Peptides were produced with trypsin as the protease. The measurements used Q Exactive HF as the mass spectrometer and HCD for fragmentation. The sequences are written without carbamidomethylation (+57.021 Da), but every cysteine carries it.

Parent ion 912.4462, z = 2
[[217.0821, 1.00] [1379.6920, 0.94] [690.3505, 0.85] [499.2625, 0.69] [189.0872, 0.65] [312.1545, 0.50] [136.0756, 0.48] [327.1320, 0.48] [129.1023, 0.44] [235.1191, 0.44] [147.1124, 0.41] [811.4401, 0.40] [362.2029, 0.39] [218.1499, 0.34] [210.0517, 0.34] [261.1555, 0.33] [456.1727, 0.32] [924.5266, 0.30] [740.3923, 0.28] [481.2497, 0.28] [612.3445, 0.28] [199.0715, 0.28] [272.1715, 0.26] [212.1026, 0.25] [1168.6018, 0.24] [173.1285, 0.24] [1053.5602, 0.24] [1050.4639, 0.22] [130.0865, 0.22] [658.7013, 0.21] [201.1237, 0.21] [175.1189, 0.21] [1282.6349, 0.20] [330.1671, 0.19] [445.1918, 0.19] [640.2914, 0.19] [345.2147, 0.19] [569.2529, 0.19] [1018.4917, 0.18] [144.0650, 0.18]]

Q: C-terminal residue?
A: Lysine, K.

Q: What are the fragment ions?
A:
147.1124 → y1 +K
261.1555 → y2 +N
362.2029 → y3 +T
499.2625 → y4 +H
612.3445 → y5 +I
811.4401 → y7 +AQ
924.5266 → y8 +L
1053.5602 → y9 +E
1168.6018 → y10 +D
1282.6349 → y11 +N
1379.6920 → y12 +P
690.3505 → y12++
217.0821 → b2 +DT
330.1671 → b3 +L
445.1918 → b4 +D
129.1023 → y1-H2O
130.0865 → y1-NH3
481.2497 → y4-H2O
199.0715 → b2-H2O
312.1545 → b3-H2O
189.0872 → a2
212.1026 → int PN
327.1320 → int DPN
456.1727 → int PNDE
569.2529 → int PNDEL
640.2914 → int PNDELA

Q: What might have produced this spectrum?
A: DTLDPNDELAQIHTNK
Estimated probability: 99%
Competing matches: none close

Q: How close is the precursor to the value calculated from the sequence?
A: The computed m/z is 912.4421; the error is therefore +4.5 ppm.

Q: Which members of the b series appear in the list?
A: b2, b3 and b4.

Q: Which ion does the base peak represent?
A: m/z 217.0821: b2, the first 2 residues (DT), charge 1+.